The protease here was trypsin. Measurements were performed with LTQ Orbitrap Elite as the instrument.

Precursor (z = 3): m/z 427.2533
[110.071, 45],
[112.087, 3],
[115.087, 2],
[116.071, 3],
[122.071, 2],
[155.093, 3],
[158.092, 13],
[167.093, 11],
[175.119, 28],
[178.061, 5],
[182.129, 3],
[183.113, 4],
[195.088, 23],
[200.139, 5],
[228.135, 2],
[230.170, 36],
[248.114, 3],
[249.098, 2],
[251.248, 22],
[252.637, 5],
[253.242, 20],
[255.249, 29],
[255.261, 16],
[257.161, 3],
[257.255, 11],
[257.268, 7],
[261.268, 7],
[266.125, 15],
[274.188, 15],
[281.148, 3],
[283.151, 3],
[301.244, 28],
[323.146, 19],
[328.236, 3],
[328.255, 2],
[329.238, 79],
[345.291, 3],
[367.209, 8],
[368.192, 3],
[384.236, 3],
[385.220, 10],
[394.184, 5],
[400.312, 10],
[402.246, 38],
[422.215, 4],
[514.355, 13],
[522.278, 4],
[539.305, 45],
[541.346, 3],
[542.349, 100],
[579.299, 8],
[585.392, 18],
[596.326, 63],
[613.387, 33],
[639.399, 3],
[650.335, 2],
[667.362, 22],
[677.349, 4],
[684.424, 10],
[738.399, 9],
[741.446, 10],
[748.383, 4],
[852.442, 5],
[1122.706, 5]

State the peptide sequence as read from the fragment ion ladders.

Precursor m/z = 427.2533, charge = 3+, neutral mass = 1278.738 Da.

Reading from the C-terminal end, the y series starts at water plus a proton (19.018):
y1 175.119: +156.101 = R
y2 274.188: +99.069 = V
y3 402.246: +128.058 = Q
y4 539.305: +137.059 = H
y5 596.326: +57.021 = G
y6 667.362: +71.036 = A
y7 738.399: +71.037 = A
y8 852.442: +114.043 = N
Last y -> MH+ (whole peptide): 427.30 = perhaps V + V, after taking off the terminal +229.16

b ions read from the N-terminal end; the starting point is a proton (1.007):
b1 329.238: +328.231 = V with the terminal +229.16
b3 542.349: +213.111 = a gap that fits G + R, or N + V (order open)
b4 613.387: +71.038 = A
b5 684.424: +71.037 = A
b6 741.446: +57.022 = G

b 329.238 plus y 852.442 differs from the neutral mass plus two protons by 99.07 = V

The spectrum is assigned to [TMT6plex]-VVNAAGHQVR, calculated mass 1278.736 Da.

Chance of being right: 0.99
Peak assignments: 175.12 = y1, 274.19 = y2, 402.25 = y3, 539.31 = y4, 596.33 = y5, 667.36 = y6, 738.40 = y7, 852.44 = y8, 329.24 = b1, 542.35 = b3, 613.39 = b4, 684.42 = b5, 741.45 = b6, 158.09 = y1-NH3, 257.16 = y2-NH3, 384.24 = y3-H2O, 385.22 = y3-NH3, 522.28 = y4-NH3, 579.30 = y5-NH3, 650.34 = y6-NH3, 301.24 = a1, 400.31 = a2, 514.36 = a3, 585.39 = a4, 167.09 = int(GH-CO), 195.09 = int(GH), 200.14 = int(QV-CO), 228.14 = int(QV), 266.13 = int(HQ), 323.15 = int(GHQ), 394.18 = int(AGHQ), 422.22 = int(GHQV), 110.07 = H immonium, 112.09 = R-NH3 immonium, 230.17 = tag ion